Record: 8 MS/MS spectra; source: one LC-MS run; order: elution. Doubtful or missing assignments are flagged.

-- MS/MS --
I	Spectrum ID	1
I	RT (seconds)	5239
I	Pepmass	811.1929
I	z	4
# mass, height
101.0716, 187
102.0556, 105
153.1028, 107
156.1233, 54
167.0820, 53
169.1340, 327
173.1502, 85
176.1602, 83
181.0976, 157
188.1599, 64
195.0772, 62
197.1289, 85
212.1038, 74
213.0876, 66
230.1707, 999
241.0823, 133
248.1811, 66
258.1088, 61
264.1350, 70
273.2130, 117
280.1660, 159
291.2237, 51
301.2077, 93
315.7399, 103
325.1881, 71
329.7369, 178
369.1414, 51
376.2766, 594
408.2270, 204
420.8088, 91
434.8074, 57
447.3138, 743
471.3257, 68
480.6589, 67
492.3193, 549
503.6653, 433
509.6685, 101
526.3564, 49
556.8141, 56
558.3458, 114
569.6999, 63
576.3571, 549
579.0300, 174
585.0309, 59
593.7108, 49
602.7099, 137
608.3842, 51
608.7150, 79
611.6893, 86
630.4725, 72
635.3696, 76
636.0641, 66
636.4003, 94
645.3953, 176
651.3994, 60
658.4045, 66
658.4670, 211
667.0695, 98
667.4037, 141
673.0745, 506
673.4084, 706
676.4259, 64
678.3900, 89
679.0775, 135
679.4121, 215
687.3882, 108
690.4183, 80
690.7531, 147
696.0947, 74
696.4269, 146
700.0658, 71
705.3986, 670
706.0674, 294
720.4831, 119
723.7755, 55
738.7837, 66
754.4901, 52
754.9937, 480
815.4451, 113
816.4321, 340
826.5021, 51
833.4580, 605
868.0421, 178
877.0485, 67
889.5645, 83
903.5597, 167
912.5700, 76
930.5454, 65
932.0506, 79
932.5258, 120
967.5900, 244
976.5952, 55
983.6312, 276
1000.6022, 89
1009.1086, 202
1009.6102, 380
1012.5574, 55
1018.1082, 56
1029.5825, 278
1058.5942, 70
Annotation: 376.2766 y1 +K[TMT6plex]; 447.3138 y2 +A; 576.3571 y3 +E; 705.3986 y4 +E; 833.4580 y5 +Q; 932.5258 y6 +V; 1029.5825 y7 +P; 301.2077 b1 +[TMT6plex]-A; 658.4670 b2 +K[TMT6plex]; 329.7369 b2(2+); 434.8074 b4(2+) +PL; 983.6312 b5 +D; 492.3193 b5(2+); 720.4831 b7(2+) +VK[TMT6plex]; 480.6589 b7(3+); 611.6893 b10(3+) +S[Phospho]PE; 635.3696 b11(3+) +A; 558.3458 y3-18; 280.1660 y3-17(2+); 687.3882 y4-18; 815.4451 y5-18; 816.4321 y5-17; 408.2270 y5-18(2+); 1012.5574 y7-17; 556.8141 y8-98(2+); 754.9937 b8-98(2+); 868.0421 b10-98(2+); 903.5597 b11-98(2+); 967.5900 b12-98(2+); 273.2130 a1; 630.4725 a2; 169.1340 internal PV-28; 197.1289 internal PV; 258.1088 internal QE; 325.1881 internal PVQ; 101.0716 imm. Q; 102.0556 imm. E; 230.1707 tag ion
Best hit: [TMT6plex]-AK[TMT6plex]PLDVK[TMT6plex]S[Phospho]PEAQT[Phospho]PVQEEAK[TMT6plex], probability 99%

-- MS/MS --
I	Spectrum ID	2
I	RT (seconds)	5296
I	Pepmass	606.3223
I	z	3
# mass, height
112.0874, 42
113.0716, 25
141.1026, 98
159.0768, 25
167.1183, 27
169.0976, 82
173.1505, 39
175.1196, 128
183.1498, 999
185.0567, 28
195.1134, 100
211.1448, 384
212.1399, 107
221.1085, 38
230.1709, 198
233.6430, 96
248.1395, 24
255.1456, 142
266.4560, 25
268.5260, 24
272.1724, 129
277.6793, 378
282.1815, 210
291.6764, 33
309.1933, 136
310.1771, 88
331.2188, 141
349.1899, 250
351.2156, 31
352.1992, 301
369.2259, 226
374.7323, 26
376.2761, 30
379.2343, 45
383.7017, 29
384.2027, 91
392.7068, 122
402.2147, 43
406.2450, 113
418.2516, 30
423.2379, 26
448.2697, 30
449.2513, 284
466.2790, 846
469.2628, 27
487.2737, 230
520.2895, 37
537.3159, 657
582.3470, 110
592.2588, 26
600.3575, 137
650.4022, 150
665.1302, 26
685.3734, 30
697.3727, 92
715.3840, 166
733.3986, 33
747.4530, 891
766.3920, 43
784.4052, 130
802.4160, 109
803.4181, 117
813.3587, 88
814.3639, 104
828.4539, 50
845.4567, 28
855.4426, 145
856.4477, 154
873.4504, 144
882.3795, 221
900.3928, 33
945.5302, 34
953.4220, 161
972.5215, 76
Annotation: 175.1196 y1 +R; 272.1724 y2 +P; 369.2259 y3 +P; 466.2790 y4 +P; 233.6430 y4(2+); 537.3159 y5 +A; 650.4022 y6 +I; 747.4530 y7 +P; 331.2188 b1 +[TMT6plex]-T; 418.2516 b2 +S; 813.3587 b5 +S[Phospho]LD; 900.3928 b6 +S; 255.1456 y2-17; 351.2156 y3-18; 352.1992 y3-17; 448.2697 y4-18; 449.2513 y4-17; 520.2895 y5-17; 487.2737 b3-98; 600.3575 b4-98; 715.3840 b5-98; 802.4160 b6-98; 882.3795 b6-18; 873.4504 b7-98; 953.4220 b7-18; 972.5215 b8-98; 141.1026 internal AP-28; 159.0768 internal SA; 167.1183 internal PP-28; 169.0976 internal AP; 183.1498 internal PI-28; 195.1134 internal PP; 211.1448 internal PI; 282.1815 internal PIA; 379.2343 internal PIAP; 112.0874 imm. R-17; 230.1709 tag ion
Best hit: [TMT6plex]-TSS[Phospho]LDSAVPIAPPPR, probability 95%

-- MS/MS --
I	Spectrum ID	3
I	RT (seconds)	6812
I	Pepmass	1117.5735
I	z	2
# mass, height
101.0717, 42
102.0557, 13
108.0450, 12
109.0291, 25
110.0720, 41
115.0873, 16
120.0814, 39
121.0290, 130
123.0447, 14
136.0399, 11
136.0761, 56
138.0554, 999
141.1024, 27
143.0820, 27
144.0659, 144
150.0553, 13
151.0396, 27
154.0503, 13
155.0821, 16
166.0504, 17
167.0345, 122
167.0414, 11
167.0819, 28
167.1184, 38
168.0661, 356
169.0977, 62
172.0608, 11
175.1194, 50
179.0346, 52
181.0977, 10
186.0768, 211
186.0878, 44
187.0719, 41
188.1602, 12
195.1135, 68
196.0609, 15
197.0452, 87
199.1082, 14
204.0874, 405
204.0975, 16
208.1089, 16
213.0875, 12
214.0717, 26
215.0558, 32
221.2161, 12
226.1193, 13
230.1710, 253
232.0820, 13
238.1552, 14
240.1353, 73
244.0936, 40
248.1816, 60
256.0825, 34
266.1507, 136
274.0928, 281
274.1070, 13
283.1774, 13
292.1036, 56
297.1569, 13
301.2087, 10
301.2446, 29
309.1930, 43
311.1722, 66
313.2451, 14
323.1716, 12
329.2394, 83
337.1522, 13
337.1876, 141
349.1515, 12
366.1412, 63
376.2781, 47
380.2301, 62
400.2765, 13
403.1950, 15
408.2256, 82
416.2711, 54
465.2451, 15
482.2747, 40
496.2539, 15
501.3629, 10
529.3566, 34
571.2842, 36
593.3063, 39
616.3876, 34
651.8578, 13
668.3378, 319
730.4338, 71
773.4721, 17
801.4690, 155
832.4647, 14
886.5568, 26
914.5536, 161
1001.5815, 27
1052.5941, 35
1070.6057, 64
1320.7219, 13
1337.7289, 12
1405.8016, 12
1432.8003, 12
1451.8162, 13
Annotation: 204.0975 y2 +QG; 403.1950 y5 +AAG; 571.2842 y7 +PA; 668.3378 y8 +P; 329.2394 b1 +[TMT6plex]-V; 416.2711 b2 +S; 529.3566 b3 +L; 616.3876 b4 +S; 730.4338 b5 +N; 801.4690 b6 +A; 914.5536 b7 +L; 1001.5815 b8 +S; 186.0878 y2-18; 187.0719 y2-17; 244.0936 y3-17; 1070.6057 b9-98; 301.2446 a1; 501.3629 a3; 773.4721 a6; 886.5568 a7; 101.0717 imm. Q; 230.1710 tag ion
Best hit: [TMT6plex]-VSLSNALSS[Phospho]PTSLPPAAAGQG, probability 65%; else [TMT6plex]-VSLSNALSSPTS[Phospho]LPPAAAGQG, probability 25%; else [TMT6plex]-VSLSNALSSPT[Phospho]SLPPAAAGQG, probability 5%

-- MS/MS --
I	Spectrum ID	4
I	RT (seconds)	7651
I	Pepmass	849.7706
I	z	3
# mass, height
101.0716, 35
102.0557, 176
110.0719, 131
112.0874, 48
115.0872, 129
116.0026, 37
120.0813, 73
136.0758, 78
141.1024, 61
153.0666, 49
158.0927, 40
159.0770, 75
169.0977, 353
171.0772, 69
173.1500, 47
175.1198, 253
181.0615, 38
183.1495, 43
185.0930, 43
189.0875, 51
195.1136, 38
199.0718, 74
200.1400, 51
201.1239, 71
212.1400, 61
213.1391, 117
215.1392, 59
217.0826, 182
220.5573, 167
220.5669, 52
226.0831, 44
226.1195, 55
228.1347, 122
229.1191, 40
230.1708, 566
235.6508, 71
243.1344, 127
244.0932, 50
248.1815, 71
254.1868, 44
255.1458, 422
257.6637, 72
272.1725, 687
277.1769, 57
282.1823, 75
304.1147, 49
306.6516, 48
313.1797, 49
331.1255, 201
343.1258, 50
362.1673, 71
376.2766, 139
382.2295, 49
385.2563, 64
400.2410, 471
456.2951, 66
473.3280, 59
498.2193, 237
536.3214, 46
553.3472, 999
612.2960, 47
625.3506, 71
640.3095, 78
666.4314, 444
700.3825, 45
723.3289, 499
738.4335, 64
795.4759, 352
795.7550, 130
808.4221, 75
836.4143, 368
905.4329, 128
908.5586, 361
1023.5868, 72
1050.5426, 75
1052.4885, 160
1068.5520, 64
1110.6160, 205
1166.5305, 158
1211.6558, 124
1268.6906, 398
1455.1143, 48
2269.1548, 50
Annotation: 175.1198 y1 +R; 272.1725 y2 +P; 385.2563 y3 +I; 456.2951 y4 +A; 553.3472 y5 +P; 277.1769 y5(2+); 666.4314 y6 +L; 795.4759 y7 +E; 908.5586 y8 +L; 1023.5868 y9 +D; 1110.6160 y10 +S; 1211.6558 y11 +T; 1268.6906 y12 +G; 498.2193 b2 +[TMT6plex]-TS[Phospho]; 723.3289 b4 +PQ; 836.4143 b5 +L; 1052.4885 b7 +SE; 1166.5305 b8 +N; 158.0927 y1-17; 255.1458 y2-17; 536.3214 y5-17; 400.2410 b2-98; 625.3506 b4-98; 738.4335 b5-98; 905.4329 b6-18; 1068.5520 b8-98; 808.4221 a5; 141.1024 internal PA-28; 159.0770 internal GT; 169.0977 internal PA; 171.0772 internal TS-18; 189.0875 internal TS; 199.0718 internal SE-18; 200.1400 internal NL-28; 201.1239 internal LS; 215.1392 internal LE-28; 217.0826 internal SE; 226.0831 internal EN-18; 226.1195 internal PQ; 228.1347 internal NL; 229.1191 internal DL; 243.1344 internal LE; 244.0932 internal EN; 282.1823 internal LPA; 304.1147 internal TSD; 331.1255 internal SEN; 101.0716 imm. Q; 102.0557 imm. E; 112.0874 imm. R-17; 230.1708 tag ion
Best hit: [TMT6plex]-TS[Phospho]PQLSENLGTSDLELPAIPR, probability 90%; else [TMT6plex]-T[Phospho]SPQLSENLGTSDLELPAIPR, probability 10%

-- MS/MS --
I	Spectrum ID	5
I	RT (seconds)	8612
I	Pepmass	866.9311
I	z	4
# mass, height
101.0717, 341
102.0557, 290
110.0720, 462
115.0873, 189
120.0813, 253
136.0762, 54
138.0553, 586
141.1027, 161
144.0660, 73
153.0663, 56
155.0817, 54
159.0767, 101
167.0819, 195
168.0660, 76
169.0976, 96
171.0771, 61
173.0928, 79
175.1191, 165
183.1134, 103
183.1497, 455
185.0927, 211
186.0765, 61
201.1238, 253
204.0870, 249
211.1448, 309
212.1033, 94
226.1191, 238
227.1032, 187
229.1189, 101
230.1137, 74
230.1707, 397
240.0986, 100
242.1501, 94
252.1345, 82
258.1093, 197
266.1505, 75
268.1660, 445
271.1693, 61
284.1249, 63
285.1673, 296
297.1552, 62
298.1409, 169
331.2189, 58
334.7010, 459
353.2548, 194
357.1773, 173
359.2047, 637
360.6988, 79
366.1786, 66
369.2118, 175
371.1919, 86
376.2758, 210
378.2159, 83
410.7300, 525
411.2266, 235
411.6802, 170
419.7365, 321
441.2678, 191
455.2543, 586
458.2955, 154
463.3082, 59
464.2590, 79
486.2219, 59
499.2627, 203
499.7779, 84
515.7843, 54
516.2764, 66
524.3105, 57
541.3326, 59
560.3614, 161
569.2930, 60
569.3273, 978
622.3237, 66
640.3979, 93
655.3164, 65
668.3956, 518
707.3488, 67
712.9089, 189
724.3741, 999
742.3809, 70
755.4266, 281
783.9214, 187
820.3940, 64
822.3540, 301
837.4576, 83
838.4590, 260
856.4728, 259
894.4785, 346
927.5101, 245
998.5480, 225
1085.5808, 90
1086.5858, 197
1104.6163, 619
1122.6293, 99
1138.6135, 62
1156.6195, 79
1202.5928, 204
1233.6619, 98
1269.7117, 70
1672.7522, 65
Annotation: 175.1191 y1 +R; 359.2047 y3 +PS; 822.3540 y7; 411.6802 y7(2+); 1202.5928 y11; 441.2678 b3 +[TMT6plex]-GPG; 569.3273 b4 +Q; 668.3956 b5 +V; 755.4266 b6 +S; 856.4728 b7 +T; 927.5101 b8 +A; 998.5480 b9 +A; 1085.5808 b10 +S; 1156.6195 b11 +A; 1269.7117 b12 +L; 499.2627 y5-98; 724.3741 y7-98; 837.4576 y8-98; 894.4785 y9-98; 1104.6163 y11-98; 1233.6619 y12-98; 707.3488 y13-17(2+); 838.4590 b7-18; 1138.6135 b11-18; 541.3326 a4; 640.3979 a5; 212.1033 internal AAS-18; 230.1137 internal AAS; 268.1660 internal PLG; 297.1552 internal PQA; 357.1773 internal DLQ; 371.1919 internal LQE; 486.2219 internal DLQE; 101.0717 imm. Q; 102.0557 imm. E; 230.1707 tag ion
Best hit: [TMT6plex]-GPGQVSTAASALS[Phospho]LDLQEVEPLGLPQAS[Phospho]PSR, probability 98%

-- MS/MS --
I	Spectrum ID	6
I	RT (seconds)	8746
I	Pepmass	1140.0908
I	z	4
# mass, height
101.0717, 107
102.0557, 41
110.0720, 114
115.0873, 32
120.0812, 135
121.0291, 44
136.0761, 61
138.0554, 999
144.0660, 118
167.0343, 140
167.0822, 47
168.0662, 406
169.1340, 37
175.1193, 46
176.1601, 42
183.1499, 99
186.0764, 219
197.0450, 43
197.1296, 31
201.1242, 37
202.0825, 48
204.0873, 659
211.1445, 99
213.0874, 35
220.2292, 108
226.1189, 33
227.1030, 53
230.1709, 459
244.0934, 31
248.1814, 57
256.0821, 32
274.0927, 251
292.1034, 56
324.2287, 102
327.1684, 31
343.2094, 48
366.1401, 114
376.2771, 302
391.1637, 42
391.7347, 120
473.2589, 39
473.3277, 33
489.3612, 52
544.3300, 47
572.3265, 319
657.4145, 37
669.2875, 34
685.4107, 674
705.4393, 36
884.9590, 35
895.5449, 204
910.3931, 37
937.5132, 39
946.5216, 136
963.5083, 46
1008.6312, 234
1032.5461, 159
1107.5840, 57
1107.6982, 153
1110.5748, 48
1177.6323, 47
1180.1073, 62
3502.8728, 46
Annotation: 376.2771 y1 +K[TMT6plex]; 489.3612 y2 +L; 705.4393 y4 +SE; 1177.6323 y8; 946.5216 y12(2+); 1032.5461 y14(2+) +GD; 473.2589 b2 +[TMT6plex]-EN; 572.3265 b3 +V; 685.4107 b4 +I; 895.5449 b6 +PL; 1008.6312 b7 +L; 1107.6982 b8 +V; 937.5132 y12-18(2+); 1180.1073 y17-98(2+); 544.3300 a3; 657.4145 a4; 324.2287 internal IPL; 391.1637 internal DQF; 101.0717 imm. Q; 102.0557 imm. E; 120.0812 imm. F; 230.1709 tag ion
Best hit: [TMT6plex]-ENVIPLLVTSNSDQFLTT[Phospho]PDGDEK[TMT6plex]DITQENSELK[TMT6plex], probability 75%

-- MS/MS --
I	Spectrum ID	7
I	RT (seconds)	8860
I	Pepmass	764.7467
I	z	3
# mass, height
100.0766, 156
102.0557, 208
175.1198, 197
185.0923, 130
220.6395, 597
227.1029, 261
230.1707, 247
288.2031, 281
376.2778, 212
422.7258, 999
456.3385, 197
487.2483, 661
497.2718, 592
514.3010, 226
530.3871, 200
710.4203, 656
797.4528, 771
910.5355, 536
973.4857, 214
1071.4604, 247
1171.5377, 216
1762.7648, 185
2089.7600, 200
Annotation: 175.1198 y1 +R; 288.2031 y2 +L; 514.3010 y4 +PE; 710.4203 y6 +PV; 797.4528 y7 +S; 910.5355 y8 +L; 456.3385 b2 +[TMT6plex]-LL; 1071.4604 b7; 497.2718 y4-17; 973.4857 b7-98; 185.0923 internal SP; 227.1029 internal PE; 102.0557 imm. E; 230.1707 tag ion
Best hit: [TMT6plex]-LLGS[Phospho]M[Oxidation]DEVVLLSPVPELR, probability 90%

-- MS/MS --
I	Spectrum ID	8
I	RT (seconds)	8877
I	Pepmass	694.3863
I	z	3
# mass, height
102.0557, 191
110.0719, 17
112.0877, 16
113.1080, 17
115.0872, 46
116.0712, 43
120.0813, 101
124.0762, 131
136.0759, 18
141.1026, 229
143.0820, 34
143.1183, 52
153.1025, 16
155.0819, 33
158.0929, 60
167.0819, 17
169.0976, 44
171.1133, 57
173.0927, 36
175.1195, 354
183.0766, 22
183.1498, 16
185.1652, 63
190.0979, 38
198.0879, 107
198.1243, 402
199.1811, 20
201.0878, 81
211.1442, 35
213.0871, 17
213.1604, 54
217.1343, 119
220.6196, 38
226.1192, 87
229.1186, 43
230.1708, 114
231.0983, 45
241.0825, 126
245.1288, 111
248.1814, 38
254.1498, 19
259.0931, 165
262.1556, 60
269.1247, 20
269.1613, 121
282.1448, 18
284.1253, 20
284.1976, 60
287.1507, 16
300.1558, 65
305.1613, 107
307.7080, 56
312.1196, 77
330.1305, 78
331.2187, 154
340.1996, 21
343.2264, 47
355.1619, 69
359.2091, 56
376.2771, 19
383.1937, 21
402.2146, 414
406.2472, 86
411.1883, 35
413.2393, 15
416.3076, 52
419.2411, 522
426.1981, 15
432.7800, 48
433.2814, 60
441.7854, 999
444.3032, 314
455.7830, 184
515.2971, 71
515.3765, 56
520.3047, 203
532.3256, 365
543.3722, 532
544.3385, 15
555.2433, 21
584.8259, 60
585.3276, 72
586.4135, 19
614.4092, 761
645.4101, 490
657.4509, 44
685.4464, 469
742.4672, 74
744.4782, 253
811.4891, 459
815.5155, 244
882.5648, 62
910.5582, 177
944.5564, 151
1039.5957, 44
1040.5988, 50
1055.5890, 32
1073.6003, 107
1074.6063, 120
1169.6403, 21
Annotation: 175.1195 y1 +R; 419.2411 y3 +PF; 532.3256 y4 +L; 645.4101 y5 +I; 744.4782 y6 +V; 815.5155 y7 +A; 944.5564 y8 +E; 1073.6003 y9 +E; 331.2187 b1 +[TMT6plex]-T; 444.3032 b2 +I; 543.3722 b3 +V; 614.4092 b4 +A; 685.4464 b5 +A; 742.4672 b6 +G; 158.0929 y1-17; 305.1613 y2-17; 402.2146 y3-17; 515.2971 y4-17; 1055.5890 y9-18; 811.4891 b7-98; 910.5582 b8-98; 1039.5957 b9-98; 416.3076 a2; 515.3765 a3; 586.4135 a4; 657.4509 a5; 115.0872 internal AA-28; 143.0820 internal AA; 143.1183 internal VA-28; 171.1133 internal VA; 173.0927 internal EA-28; 183.0766 internal EA-18; 183.1498 internal LP-28; 185.1652 internal IV-28; 201.0878 internal EA; 211.1442 internal LP; 213.1604 internal IV; 217.1343 internal PF-28; 229.1186 internal VE; 231.0983 internal EE-28; 241.0825 internal EE-18; 245.1288 internal PF; 259.0931 internal EE; 282.1448 internal EAV-18; 284.1976 internal IVA; 300.1558 internal EAV; 312.1196 internal EEA-18; 330.1305 internal EEA; 413.2393 internal EAVI; 102.0557 imm. E; 112.0877 imm. R-17; 120.0813 imm. F; 230.1708 tag ion; 1040.5988 b9-98 iso1; 1074.6063 y9 iso1
Best hit: [TMT6plex]-TIVAAGS[Phospho]VEEAVILPFR, probability 99%

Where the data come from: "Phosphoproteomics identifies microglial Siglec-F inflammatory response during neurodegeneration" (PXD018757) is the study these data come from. Sample organism: Mus musculus. The sample: method: TMT labelled, phosphopeptide enrichment, LC-MS/MS. The peptides come from proteins digested with trypsin. Fragmentation was carried out by HCD.